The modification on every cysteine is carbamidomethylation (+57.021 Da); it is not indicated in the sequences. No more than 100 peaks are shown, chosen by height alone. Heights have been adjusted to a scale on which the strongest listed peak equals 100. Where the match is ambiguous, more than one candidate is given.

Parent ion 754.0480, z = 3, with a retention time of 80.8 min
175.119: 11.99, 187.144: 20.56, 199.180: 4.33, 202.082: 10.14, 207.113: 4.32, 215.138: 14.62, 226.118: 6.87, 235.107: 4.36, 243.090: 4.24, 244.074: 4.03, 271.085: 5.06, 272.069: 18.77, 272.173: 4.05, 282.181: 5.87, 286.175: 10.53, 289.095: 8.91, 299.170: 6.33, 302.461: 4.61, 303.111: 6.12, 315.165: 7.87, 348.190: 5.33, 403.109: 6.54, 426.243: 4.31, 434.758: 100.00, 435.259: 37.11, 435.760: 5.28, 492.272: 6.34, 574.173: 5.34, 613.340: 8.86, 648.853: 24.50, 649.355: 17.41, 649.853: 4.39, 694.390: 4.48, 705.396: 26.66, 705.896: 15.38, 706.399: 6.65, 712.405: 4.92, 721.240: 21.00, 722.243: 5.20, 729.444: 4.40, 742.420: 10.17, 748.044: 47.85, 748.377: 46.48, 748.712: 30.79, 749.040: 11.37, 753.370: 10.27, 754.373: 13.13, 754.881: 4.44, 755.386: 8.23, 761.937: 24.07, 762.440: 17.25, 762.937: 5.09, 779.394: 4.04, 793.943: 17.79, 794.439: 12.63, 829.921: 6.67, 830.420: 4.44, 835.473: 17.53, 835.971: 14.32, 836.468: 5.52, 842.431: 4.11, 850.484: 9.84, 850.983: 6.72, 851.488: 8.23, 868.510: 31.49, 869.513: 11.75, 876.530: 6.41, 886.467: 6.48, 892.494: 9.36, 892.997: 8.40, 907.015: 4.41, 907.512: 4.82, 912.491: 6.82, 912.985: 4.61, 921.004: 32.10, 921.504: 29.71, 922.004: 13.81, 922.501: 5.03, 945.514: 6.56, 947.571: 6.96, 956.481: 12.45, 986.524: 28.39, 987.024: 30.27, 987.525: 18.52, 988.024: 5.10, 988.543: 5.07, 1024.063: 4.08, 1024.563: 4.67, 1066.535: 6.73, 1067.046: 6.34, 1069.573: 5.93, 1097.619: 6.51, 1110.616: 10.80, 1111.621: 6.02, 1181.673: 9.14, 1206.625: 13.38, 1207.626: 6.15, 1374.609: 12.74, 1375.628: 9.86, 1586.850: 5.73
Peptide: QCMGNFLIALEDPNLNVRR
Estimated confidence: 99%
Modified residues: only the fixed ones
Calculated mass: 2259.1252 Da
Mass error: -1.4 ppm
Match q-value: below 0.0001
Source protein: TATA-binding protein interacting (TIP20) domain-containing protein (A0A7M7G789)
Location: 1009-1027
Observed mass: 2259.122 Da
Peak assignments: 175.119 [y1]; 271.085 [b2-H2O]; 272.069 [b2-NH3]; 289.095 [b2]; 303.111 [int(MGN)]; 403.109 [b3-NH3]; 426.243 [y7-NH3++]; 434.758 [y7++]; 435.259 [y7++ 13C]; 435.760 [y7++ 13C2]; 492.272 [y8++]; 574.173 [b5-NH3]; 613.340 [y10++]; 648.853 [y11++]; 649.355 [y11++ 13C]; 649.853 [y11++ 13C2]; 705.396 [y12++]; 705.896 [y12++ 13C]; 706.399 [y12++ 13C2]; 721.240 [b6-NH3]; 722.243 [b6-NH3 13C]; 748.044 [parent-H2O+++]; 748.377 [parent-H2O+++ 13C]; 748.712 [parent-H2O+++ 13C2]; 749.040 [parent-H2O+++ 13C3]; 761.937 [y13++]; 762.440 [y13++ 13C]; 762.937 [y13++ 13C2]; 835.473 [y14++]; 835.971 [y14++ 13C]; 836.468 [y14++ 13C2]; 868.510 [y7]; 869.513 [y7 13C]; 892.494 [y15++]; 892.997 [y15++ 13C]; 912.491 [y16-NH3++]; 912.985 [y16-NH3++ 13C]; 921.004 [y16++]; 921.504 [y16++ 13C]; 922.004 [y16++ 13C2]; 922.501 [y16++ 13C3]; 986.524 [y17++]; 987.024 [y17++ 13C]; 987.525 [y17++ 13C2]; 988.024 [y17++ 13C3]; 1066.535 [y18++]; 1067.046 [y18++ 13C]; 1374.609 [b12-H2O]

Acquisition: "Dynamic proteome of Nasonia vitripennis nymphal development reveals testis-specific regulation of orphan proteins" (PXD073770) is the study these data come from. The analysed material came from Nasonia vitripennis. Peptides were produced with trypsin as the protease. Analysis was carried out on Q Exactive HF.